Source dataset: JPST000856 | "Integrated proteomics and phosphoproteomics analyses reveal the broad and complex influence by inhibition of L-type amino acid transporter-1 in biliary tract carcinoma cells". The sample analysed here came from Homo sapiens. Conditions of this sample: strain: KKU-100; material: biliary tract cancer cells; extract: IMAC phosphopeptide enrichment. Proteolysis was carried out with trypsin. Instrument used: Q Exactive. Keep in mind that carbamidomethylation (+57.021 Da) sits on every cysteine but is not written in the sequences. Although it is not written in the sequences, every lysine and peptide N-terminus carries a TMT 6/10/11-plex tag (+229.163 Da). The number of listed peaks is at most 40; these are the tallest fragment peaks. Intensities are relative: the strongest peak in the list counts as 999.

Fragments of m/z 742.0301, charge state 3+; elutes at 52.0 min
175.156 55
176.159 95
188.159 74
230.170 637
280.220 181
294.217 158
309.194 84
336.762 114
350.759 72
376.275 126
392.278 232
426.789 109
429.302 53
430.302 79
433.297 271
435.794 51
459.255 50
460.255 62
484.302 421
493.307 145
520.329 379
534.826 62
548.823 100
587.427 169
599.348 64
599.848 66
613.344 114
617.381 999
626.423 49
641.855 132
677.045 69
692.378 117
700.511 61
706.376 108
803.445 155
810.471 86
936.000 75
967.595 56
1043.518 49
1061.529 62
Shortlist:
- KLT(+79.97)S(+79.97)DEEGEPSGK 99%
PTMs: phosphorylation on T3 and phosphorylation on S4; Molecular formula: C80[13C]12H155N18[15N]3O37P2; Calculated mass: 2223.0682 Da; Precursor error: +0.1 ppm; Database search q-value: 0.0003; Species: Homo sapiens; Order taken from the database: T3-D5, G8-E9
Annotation:
230.170  whole tag
294.217  b1++
309.194  y4++
350.759  b2++
376.275  y1
392.278  b3-H3PO4++
433.297  y2
520.329  y3
587.427  b1
617.381  y4
700.511  b2
803.445  y6
1043.518  y8-H2O
1061.529  y8